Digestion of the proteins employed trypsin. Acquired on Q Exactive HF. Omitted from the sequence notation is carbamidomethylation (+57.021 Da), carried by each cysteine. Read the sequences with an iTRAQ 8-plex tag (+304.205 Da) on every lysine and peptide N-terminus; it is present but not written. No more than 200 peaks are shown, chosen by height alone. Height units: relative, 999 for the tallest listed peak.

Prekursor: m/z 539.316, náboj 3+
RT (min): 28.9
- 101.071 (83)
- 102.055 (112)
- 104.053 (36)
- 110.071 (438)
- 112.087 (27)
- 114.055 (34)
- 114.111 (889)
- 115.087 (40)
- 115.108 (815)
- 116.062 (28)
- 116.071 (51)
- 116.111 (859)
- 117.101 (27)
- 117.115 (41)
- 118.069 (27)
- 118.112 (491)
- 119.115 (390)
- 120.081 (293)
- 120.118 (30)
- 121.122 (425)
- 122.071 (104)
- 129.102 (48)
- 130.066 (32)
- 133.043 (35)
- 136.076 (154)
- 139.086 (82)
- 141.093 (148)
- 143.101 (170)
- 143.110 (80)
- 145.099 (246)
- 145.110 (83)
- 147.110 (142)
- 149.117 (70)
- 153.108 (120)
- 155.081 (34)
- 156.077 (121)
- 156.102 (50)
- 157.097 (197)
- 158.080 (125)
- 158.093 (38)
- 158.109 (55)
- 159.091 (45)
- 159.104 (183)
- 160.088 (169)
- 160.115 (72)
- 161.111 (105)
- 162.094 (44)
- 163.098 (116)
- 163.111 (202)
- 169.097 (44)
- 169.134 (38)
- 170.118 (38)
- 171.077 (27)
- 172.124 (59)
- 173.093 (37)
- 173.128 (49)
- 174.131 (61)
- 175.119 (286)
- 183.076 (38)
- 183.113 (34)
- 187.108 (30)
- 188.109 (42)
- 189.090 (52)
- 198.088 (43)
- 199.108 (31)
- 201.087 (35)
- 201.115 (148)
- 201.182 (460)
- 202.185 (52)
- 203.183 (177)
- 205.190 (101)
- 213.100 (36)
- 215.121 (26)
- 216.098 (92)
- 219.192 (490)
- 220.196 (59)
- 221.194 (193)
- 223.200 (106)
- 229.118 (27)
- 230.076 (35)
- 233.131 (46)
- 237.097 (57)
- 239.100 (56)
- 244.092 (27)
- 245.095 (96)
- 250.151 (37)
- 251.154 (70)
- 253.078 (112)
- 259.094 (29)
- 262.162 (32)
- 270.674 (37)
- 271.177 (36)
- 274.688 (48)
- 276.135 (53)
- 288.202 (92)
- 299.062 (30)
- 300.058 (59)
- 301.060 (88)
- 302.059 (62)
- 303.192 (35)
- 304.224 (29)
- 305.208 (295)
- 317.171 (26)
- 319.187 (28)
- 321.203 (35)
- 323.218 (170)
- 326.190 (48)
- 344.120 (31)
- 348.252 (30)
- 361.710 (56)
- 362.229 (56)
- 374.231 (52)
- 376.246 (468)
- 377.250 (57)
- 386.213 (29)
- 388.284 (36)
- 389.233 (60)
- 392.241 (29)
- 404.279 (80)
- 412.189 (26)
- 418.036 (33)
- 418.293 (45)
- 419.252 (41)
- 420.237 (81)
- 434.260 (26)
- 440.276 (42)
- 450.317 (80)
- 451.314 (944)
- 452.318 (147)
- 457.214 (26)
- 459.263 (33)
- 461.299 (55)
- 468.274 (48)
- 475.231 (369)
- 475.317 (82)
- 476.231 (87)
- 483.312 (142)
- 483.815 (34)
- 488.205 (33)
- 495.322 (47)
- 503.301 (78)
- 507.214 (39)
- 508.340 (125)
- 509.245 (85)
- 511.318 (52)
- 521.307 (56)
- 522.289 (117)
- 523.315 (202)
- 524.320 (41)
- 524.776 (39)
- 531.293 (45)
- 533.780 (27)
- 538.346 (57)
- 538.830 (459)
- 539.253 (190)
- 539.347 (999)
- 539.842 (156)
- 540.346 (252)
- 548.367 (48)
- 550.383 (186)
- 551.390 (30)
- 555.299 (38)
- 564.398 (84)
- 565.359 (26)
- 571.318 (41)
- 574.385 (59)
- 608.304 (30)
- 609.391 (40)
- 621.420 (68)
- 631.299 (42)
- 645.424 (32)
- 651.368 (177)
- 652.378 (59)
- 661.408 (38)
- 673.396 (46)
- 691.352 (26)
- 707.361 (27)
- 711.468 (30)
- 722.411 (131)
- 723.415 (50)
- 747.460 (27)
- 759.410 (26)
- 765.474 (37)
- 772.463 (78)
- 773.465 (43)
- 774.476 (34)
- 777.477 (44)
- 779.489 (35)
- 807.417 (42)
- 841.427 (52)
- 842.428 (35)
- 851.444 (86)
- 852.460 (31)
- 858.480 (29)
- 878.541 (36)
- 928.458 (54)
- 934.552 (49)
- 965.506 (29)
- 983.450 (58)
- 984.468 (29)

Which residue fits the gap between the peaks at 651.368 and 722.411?
Observed 71.043, residue mass 71.037, matched to alanine (A).

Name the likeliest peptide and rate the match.
AFQAENTVK, 99%

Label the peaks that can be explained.
451.31: y1; 550.38: y2; 765.47: y4; 376.25: b1; 523.32: b2; 651.37: b3; 722.41: b4; 851.44: b5; 965.51: b6; 747.46: y4-H2O; 374.23: y4-H2O++; 348.25: a1; 495.32: a2; 101.07: imm. Q; 102.06: imm. E; 305.21: whole tag; 114.11: tag reporter; 115.11: tag reporter; 116.11: tag reporter; 117.10: tag reporter; 117.12: tag reporter; 118.11: tag reporter; 119.12: tag reporter; 120.12: tag reporter; 121.12: tag reporter; 377.25: b1 iso1; 452.32: y1 iso1; 524.32: b2 iso1; 551.39: y2 iso1; 723.42: b4 iso1